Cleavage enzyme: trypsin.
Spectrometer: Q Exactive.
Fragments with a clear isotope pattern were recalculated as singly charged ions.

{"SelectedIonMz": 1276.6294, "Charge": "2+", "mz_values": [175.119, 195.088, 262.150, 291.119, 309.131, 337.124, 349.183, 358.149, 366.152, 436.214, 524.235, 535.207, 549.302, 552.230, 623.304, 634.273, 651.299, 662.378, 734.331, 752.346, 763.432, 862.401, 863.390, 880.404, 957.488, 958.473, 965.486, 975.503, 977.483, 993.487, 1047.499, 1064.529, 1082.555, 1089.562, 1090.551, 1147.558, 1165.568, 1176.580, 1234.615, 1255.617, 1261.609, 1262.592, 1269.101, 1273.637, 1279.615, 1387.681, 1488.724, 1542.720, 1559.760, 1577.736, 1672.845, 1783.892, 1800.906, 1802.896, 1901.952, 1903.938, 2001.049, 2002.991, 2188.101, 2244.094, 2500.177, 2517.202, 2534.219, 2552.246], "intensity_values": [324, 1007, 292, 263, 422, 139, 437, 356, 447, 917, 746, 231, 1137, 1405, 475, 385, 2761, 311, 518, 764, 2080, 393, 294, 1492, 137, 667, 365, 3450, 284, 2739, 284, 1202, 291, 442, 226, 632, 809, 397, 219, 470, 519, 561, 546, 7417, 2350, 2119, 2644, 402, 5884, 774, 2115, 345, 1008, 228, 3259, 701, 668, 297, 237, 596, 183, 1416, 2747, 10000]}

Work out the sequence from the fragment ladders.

The precursor at m/z 1276.6294 with charge 2+ has a neutral mass of 2551.244 Da.

y-ion ladder, read starting at the C-terminus, from H2O plus a proton (19.018):
y1 175.119: +156.101 = R
y2 262.150: +87.031 = S
y3 349.183: +87.033 = S
y4 436.214: +87.031 = S
y5 549.302: +113.088 = L/I
y6 662.378: +113.076 = L/I
y7 763.432: +101.054 = T
y9 975.503: +212.071 = a gap that fits D + P (order open)
y10 1089.562: +114.059 = N
y11 1176.580: +87.018 = S
y12 1273.637: +97.057 = P
y13 1387.681: +114.044 = N
y14 1488.724: +101.043 = T
y15 1559.760: +71.036 = A
y16 1672.845: +113.085 = L/I
y17 1800.906: +128.061 = Q
y18 1901.952: +101.046 = T
The gap from the last y ion to the whole peptide (MH+) is 650.30, which corresponds to a stretch that the mass alone does not identify

b ladder as read from the N-terminus, with a proton (1.007) as the base:
b2 195.088: +194.081 = a gap that fits G + H (order open)
b3 309.131: +114.043 = N
b4 366.152: +57.021 = G
b5 552.230: +186.078 = W
b6 651.299: +99.069 = V
b7 752.346: +101.047 = T
b8 880.404: +128.058 = Q
b9 993.487: +113.083 = L/I
b10 1064.529: +71.042 = A
b11 1165.568: +101.039 = T
b12 1279.615: +114.047 = N
b? 1577.736: +298.121 = a stretch that the mass alone does not identify

What the steps support is <194.081>NGWVTQLATNPSN<212.071>TLLSSSR; they leave the rest open. Mass does not tell L from I, so L stands for either.

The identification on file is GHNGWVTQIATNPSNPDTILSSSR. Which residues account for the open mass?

GH accounts for the 194.081 gap (calc. 194.080).
PD accounts for the 212.071 gap (calc. 212.080).
Peptide mass: 2551.242 Da (calculated).

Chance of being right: 0.99
Peak annotations:
2552.246 parent
1273.637 y12
1559.760 y15
975.503 y9
1901.952 y18
651.299 b6
993.487 b9
1488.724 y14
1279.615 b12
1387.681 y13
1672.845 y16
763.432 y7
880.404 b8
552.230 b5
1064.529 b10
549.302 y5
1800.906 y17
195.088 b2
436.214 y4
1165.568 b11
1577.736 b15
752.346 b7
524.235 a5
958.473 y9-NH3
1147.558 b11-H2O
1262.592 b12-NH3
1261.609 b12-H2O
734.331 b7-H2O
623.304 a6
1255.617 y12-H2O
366.152 b4
1089.562 y10
349.183 y3
309.131 b3
1542.720 y15-NH3
1176.580 y11
862.401 b8-H2O
634.273 b6-NH3
358.149 internal NGW
1783.892 y17-NH3
175.119 y1
662.378 y6
262.150 y2
1047.499 b10-NH3
291.119 b3-H2O
535.207 b5-NH3
957.488 y9-H2O